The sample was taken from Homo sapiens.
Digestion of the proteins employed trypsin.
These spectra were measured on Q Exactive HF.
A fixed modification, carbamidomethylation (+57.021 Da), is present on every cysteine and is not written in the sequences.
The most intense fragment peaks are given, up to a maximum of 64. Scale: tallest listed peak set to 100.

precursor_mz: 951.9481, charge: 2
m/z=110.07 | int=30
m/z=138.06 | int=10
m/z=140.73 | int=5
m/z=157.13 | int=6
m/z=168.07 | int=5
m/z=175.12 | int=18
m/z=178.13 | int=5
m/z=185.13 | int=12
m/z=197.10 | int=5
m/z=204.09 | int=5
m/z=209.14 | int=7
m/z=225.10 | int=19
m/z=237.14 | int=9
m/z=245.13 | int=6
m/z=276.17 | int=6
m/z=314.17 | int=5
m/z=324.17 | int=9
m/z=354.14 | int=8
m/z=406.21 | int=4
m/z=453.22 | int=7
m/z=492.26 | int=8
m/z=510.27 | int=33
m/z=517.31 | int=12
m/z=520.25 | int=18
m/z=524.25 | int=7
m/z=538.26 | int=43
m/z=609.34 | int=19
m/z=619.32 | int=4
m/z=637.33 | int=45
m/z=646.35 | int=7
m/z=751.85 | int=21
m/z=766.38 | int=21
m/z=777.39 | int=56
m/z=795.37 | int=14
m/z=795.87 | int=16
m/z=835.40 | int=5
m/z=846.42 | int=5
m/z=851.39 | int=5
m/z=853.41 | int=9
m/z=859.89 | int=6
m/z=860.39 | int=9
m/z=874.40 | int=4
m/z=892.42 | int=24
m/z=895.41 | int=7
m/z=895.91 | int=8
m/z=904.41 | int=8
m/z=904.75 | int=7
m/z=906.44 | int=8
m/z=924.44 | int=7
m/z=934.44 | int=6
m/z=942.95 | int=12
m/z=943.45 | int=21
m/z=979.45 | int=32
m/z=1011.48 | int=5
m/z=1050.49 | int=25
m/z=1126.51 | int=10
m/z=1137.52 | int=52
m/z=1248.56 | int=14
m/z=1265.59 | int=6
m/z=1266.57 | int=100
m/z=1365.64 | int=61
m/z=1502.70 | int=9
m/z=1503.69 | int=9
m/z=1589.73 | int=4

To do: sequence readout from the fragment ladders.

The precursor at m/z 951.9481 with charge 2+ has a neutral mass of 1901.882 Da.

y ions, from the C-terminus, starting at water plus a proton (19.018):
y1 175.12: +156.10 = R
y2 276.17: +101.05 = T
y4 517.31: +241.14 = a gap that may be L/I + Q (this step gives no order)
y5 646.35: +129.04 = E
y6 777.39: +131.04 = M
y7 892.42: +115.03 = a gap consistent with D
y8 979.45: +87.03 = S
y9 1050.49: +71.04 = A
y10 1137.52: +87.03 = S
y11 1266.57: +129.05 = E
y12 1365.64: +99.07 = V
y13 1502.70: +137.06 = H
y14 1589.73: +87.03 = S
Between the last y ion and the whole peptide (MH+): 313.16 = a gap of unknown composition

For the b series, read from the N-terminus and start from a proton (1.007):
b2 185.13: +184.12 = a gap that may be A + L/I (this step gives no order)
b3 314.17: +129.04 = E
b5 538.26: +224.09 = a gap that may be H + S (this step gives no order)
b6 637.33: +99.07 = V
b7 766.38: +129.05 = E
b8 853.41: +87.03 = S
b9 924.44: +71.03 = A
b10 1011.48: +87.04 = S
b11 1126.51: +115.03 = a gap consistent with D

These singly charged ions give only part of the sequence: (184.12 Da)ESHVESAS(115.03 Da)ME(241.14 Da)TR.

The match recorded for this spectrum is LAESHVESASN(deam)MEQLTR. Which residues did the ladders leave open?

The gap of 184.12 is LA, calculated 184.121.
The gap of 115.03 is N(deam), calculated 115.027.
The gap of 241.14 is QL, calculated 241.143.
Whole peptide: calculated 1901.879 Da, measured 1901.882.

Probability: 0.99
Peaks accounted for: {"imm H": 110.07, "a_2": 157.13, "y_1": 175.12, "b_2": 185.13, "int. SH-CO": 197.10, "int. HV-CO": 209.14, "int. SH": 225.10, "int. HV": 237.14, "y_2": 276.17, "b_3": 314.17, "int. SHV": 324.17, "int. ESH": 354.14, "a_5": 510.27, "y_4": 517.31, "b_5-H2O": 520.25, "b_5": 538.26, "a_6": 609.34, "b_6-H2O": 619.32, "b_6": 637.33, "y_5": 646.35, "y_13 2+": 751.85, "b_7": 766.38, "y_6": 777.39, "y_14 2+": 795.37, "y_14 2+ isotope": 795.87, "b_8-H2O": 835.40, "b_8": 853.41, "y_15 2+": 859.89, "y_15 2+ isotope": 860.39, "y_7-H2O": 874.40, "y_7": 892.42, "y_16 2+": 895.41, "y_16 2+ isotope": 895.91, "b_9-H2O": 906.44, "b_9": 924.44, "parent-H2O 2+": 942.95, "parent-H2O 2+ isotope": 943.45, "y_8": 979.45, "b_10": 1011.48, "y_9": 1050.49, "b_11": 1126.51, "y_10": 1137.52, "y_11-H2O": 1248.56, "y_11": 1266.57, "y_12": 1365.64, "y_13": 1502.70, "y_14": 1589.73}